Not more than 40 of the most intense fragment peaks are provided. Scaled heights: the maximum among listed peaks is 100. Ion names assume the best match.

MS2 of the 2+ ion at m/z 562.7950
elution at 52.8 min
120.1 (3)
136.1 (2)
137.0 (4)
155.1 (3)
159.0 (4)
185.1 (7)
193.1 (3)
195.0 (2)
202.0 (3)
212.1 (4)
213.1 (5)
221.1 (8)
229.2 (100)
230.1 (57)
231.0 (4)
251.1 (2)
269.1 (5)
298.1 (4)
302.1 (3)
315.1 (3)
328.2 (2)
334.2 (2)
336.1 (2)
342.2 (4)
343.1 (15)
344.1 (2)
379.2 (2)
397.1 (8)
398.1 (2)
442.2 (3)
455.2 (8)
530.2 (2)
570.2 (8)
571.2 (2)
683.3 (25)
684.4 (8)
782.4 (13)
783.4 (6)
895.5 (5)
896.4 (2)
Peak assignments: y5+ = 683.3; b3+ = 343.1; y6+ = 782.4; y4+ = 570.2; y5+ 13C = 684.4; y3+ = 455.2; y6+ 13C = 783.4; y2+ = 269.1; y7+ = 895.5; b2-NH3+ = 213.1; y1-H2O+ = 137.0; W immonium = 159.0; y5++ = 342.2; b2-H2O+ = 212.1; a2+ = 202.0; b4+ = 442.2; a3+ = 315.1; y1+ = 155.1; y7+ 13C = 896.4; y4+ 13C = 571.2; y2-H2O+ = 251.1
Leading candidate: DNLVIDWNK[Label:13C(6)15N(2)]
Match probability: 0.99
Modifications: a heavy SILAC label on K9
Calculated monoisotopic mass: 1123.5753 Da
Matched intensity: 38%
Cleavages seen: 7 of 8
Observed mass: 1123.575 Da
Order not fixed by the main ion series: D1-N2

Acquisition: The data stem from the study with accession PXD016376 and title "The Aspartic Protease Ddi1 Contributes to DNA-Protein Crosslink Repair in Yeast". Organism: Saccharomyces cerevisiae. Sample details: material: chromatin fraction. Protease used: trypsin. Spectra from Orbitrap Fusion, fragmentation method HCD. MS2 resolution: low (0.5 m/z tolerance).